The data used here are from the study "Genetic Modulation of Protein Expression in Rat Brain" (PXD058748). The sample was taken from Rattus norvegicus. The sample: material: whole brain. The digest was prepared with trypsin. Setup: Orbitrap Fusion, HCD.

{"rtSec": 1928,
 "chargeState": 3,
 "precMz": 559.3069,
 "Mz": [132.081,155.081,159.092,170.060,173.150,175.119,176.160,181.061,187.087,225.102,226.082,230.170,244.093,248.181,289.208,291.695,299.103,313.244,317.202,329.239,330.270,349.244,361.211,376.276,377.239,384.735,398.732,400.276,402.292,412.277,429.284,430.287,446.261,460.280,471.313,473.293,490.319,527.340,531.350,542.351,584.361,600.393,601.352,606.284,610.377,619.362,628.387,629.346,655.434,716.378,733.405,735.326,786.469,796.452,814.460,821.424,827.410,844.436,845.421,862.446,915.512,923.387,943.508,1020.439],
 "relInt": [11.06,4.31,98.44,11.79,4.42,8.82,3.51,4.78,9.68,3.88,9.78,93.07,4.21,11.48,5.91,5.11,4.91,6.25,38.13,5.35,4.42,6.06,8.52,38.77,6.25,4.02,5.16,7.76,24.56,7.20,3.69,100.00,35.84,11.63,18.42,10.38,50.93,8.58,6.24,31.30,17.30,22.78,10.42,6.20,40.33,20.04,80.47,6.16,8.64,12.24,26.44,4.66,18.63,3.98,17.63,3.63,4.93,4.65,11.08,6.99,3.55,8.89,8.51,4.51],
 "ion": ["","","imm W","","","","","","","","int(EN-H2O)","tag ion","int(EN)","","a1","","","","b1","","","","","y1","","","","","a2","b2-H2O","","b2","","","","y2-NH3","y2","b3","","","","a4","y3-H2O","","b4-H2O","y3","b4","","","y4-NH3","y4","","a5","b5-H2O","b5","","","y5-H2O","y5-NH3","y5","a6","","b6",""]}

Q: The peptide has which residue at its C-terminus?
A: K (lysine).

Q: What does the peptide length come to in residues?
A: Length: 10 residues.

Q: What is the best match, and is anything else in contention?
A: [+229.1629]-SLPTWENENK[+229.1629]
Est. probability: 99%
Other contenders: none found